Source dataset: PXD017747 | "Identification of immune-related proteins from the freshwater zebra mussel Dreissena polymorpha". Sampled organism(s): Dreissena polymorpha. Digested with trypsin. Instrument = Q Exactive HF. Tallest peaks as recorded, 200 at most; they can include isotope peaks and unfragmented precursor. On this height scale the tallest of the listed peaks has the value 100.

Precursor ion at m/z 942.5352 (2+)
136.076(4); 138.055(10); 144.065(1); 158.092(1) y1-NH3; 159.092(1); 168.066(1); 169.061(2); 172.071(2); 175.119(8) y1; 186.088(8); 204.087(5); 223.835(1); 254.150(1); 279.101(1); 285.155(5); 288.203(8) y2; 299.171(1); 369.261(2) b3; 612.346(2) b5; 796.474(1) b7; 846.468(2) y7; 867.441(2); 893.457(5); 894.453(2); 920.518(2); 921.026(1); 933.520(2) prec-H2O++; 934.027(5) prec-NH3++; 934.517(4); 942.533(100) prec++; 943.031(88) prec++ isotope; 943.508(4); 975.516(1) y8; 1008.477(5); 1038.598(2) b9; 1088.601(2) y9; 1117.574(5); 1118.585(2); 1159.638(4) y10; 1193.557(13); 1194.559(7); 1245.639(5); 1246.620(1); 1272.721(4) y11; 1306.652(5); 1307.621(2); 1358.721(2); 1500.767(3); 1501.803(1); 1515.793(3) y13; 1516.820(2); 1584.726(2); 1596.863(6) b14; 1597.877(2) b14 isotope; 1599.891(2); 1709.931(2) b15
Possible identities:
1) VLRNELALETTLNEIR: 99%
Calculated mass: 1883.0476 Da | Explained intensity: 67% | Bond coverage: 8 of 15 | From protein: Uncharacterized protein (DPMN_133661, A0A9D4FUR4) | Neutral mass: 1883.056 Da
Another precursor seems to contribute: GQIDYLGQDSFENIQR, charge 2, m/z 941.95; its peaks: b2 186.088, b3 299.171, y8 1008.477, y10 1193.557, y13 1584.726